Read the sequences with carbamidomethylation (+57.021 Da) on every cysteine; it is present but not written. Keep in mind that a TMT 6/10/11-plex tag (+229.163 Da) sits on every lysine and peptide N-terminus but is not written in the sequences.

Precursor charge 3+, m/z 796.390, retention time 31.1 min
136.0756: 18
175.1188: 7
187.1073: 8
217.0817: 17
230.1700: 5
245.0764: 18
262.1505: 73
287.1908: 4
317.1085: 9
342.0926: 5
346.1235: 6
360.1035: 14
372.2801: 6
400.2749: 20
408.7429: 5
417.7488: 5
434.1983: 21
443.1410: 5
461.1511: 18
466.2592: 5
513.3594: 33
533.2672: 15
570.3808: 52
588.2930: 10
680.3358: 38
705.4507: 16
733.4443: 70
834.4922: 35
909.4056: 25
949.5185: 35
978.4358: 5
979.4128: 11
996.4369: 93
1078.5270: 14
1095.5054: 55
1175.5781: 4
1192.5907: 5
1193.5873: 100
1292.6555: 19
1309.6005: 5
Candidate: GILGYTDEDVVSNDFVGDSR
Confidence in the match: 0.99
Not ruled out: none in contention
PTMs: only the fixed ones
Matched intensity: 95%
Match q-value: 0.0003
Residues the ladder does not order: N13-D14, G17-D18
Ion assignments: 136.08 imm Y | 175.12 y1 | 187.11 int(VS) | 217.08 int(TD) | 230.17 tag ion | 245.08 int(DE) | 262.15 y2 | 287.19 b1 | 317.11 int(SND) | 342.09 int(DED-H2O) | 346.12 int(TDE) | 360.10 int(DED) | 372.28 a2 | 400.27 b2 | 434.20 y4 | 461.15 int(TDED) | 513.36 b3 | 533.27 y5 | 570.38 b4 | 680.34 y6 | 705.45 a5 | 733.44 b5 | 834.49 b6 | 909.41 y8 | 949.52 b7 | 978.44 y9-H2O | 979.41 y9-NH3 | 996.44 y9 | 1095.51 y10 | 1175.58 b9-H2O | 1193.59 b9 | 1292.66 b10 | 1309.60 y12

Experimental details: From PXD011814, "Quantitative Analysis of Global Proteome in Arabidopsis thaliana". Material from Arabidopsis thaliana was analysed. Recorded for this sample: material: seedling. Protein digestion was performed with trypsin. Mass spectrometer Q Exactive, fragmentation HCD.